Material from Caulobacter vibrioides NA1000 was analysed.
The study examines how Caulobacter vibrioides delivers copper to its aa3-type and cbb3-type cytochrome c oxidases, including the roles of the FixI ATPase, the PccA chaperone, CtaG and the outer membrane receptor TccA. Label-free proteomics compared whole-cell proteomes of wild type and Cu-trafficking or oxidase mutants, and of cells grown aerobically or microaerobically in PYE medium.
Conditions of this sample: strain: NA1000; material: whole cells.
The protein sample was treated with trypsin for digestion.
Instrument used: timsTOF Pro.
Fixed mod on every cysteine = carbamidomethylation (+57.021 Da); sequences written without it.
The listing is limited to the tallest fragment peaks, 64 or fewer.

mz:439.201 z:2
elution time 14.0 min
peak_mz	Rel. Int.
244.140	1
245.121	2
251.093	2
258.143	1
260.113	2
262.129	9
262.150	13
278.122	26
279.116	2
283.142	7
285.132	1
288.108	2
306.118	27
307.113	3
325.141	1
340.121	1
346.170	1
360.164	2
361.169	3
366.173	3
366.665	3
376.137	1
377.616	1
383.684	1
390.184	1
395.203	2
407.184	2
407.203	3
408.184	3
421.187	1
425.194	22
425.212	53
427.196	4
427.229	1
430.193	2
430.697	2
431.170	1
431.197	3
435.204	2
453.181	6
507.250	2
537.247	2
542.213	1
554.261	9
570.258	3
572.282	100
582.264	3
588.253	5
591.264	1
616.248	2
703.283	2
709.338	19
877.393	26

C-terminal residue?
R (arginine).

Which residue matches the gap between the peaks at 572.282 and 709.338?
Spacing 137.056 -> histidine (H), residue mass 137.059.

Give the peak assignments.
262.150,y2
425.212,y3
572.282,y4
709.338,y5
383.684,y6^2
306.118,b3
453.181,b4
616.248,b5
703.283,b6
244.140,y2-18
245.121,y2-17
407.203,y3-18
408.184,y3-17
346.170,y5-18^2
288.108,b3-18
278.122,a3
425.194,a4
588.253,a5
430.193,prec-18^2
877.393,prec
285.132,int. HF
430.697,prec-18^2+i

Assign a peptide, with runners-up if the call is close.
[Glu->pyro-Glu]-EGHFYSR
Match confidence: very likely, 90%

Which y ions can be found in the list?
y2, y3, y4, y5 and y6.

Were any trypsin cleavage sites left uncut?
There are none.